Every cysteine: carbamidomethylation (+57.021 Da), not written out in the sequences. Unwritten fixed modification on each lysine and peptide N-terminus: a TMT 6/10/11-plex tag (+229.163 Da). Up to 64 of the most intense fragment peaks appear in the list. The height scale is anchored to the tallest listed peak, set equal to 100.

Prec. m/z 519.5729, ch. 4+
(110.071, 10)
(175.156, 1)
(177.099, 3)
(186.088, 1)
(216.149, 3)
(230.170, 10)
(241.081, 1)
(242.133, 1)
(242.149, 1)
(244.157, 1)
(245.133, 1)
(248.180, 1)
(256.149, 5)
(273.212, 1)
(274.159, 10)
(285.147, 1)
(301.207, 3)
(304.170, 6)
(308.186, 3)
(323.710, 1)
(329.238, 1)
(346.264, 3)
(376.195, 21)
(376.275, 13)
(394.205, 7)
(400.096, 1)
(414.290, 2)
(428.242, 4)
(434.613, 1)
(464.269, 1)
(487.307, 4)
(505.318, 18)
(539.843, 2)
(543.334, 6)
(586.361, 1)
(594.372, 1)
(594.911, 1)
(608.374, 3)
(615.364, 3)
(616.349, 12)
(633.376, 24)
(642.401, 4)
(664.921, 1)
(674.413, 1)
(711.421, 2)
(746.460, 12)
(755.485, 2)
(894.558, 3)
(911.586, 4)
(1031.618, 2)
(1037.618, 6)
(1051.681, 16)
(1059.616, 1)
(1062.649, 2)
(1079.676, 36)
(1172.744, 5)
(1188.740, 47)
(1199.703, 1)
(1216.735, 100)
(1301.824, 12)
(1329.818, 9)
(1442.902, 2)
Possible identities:
1) ALEVIRPAHILQEK - 0.99
Formula: C89[13C]8H165N23[15N]2O24; Mass error: -2.1 ppm; Matched intensity: 78%; Bond coverage: 12 of 13; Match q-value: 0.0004; From protein: Eukaryotic translation initiation factor 3 subunit A (Eif3a, P23116); Species: Mus musculus; Neutral mass: 2074.262 Da; Residues whose order the peaks leave open: P7-A8
Matched peaks:
- b9, 1216.735
- a9, 1188.740
- b8, 1079.676
- y3, 633.376
- y2, 505.318
- a8, 1051.681
- y1, 376.275
- y3-NH3, 616.349
- a10, 1301.824
- y4, 746.460
- tag ion, 230.170
- imm. H, 110.071
- b10, 1329.818
- b3, 543.334
- b6, 911.586
- y2-H2O, 487.307
- b4, 642.401
- y3-H2O²⁺, 308.186
- y3-H2O, 615.364
- b6-NH3, 894.558
- b1, 301.207
- b11, 1442.902
- b2, 414.290
- b8-NH3, 1062.649
- b5, 755.485
- b9-NH3, 1199.703
- y2-H2O²⁺, 244.157
- int(LQ), 242.149
- a1, 273.212

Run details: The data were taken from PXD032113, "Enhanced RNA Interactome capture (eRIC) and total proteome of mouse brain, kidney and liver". The biological material was derived from Mus musculus. Digested with trypsin. Instrument = Orbitrap Fusion Lumos.